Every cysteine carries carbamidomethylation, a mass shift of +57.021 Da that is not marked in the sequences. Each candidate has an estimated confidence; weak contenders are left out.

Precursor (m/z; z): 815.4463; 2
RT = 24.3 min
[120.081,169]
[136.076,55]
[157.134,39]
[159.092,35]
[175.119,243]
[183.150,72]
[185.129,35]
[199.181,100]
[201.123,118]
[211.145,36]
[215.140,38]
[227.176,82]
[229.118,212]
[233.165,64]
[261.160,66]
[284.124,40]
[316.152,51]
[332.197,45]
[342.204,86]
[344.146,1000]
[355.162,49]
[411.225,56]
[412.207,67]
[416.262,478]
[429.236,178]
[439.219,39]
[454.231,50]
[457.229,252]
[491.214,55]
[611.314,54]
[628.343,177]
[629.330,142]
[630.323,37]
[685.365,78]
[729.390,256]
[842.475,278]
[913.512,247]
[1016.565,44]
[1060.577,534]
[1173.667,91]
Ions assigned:
m/z 175.119: y1 +R
m/z 416.262: y4 +AAV
m/z 628.343: y6 +PD
m/z 729.390: y7 +T
m/z 842.475: y8 +I
m/z 913.512: y9 +A
m/z 1060.577: y10 +F
m/z 1173.667: y11 +I
m/z 229.118: b2 +ID
m/z 344.146: b3 +D
m/z 457.229: b4 +L
m/z 611.314: y6-NH3
m/z 439.219: b4-H2O
m/z 201.123: a2
m/z 316.152: a3
m/z 429.236: a4
m/z 157.134: int(AI-CO)
m/z 185.129: int(AI)
m/z 199.181: int(LI-CO)
m/z 215.140: int(IT)
m/z 227.176: int(LI)
m/z 233.165: int(IF-CO)
m/z 261.160: int(IF)
m/z 284.124: int(PDA)
m/z 332.197: int(IFA)
m/z 342.204: int(DLI)
m/z 355.162: int(PDAA)
m/z 454.231: int(PDAAV)
m/z 120.081: imm. F
Sequence: IDDLIFAITPDAAVR
Estimated confidence: 0.99
PTMs: none
Chemical formula: C74H120N18O23
Share of listed intensity explained: 88%
Backbone bonds with an ion: 10 of 14
Measured neutral mass: 1628.878 Da
Residues the ladder does not order: I1-D2, P10-D11, A12-V14

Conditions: Protein digestion was performed with trypsin. Which instrument and fragmentation? Q Exactive and HCD.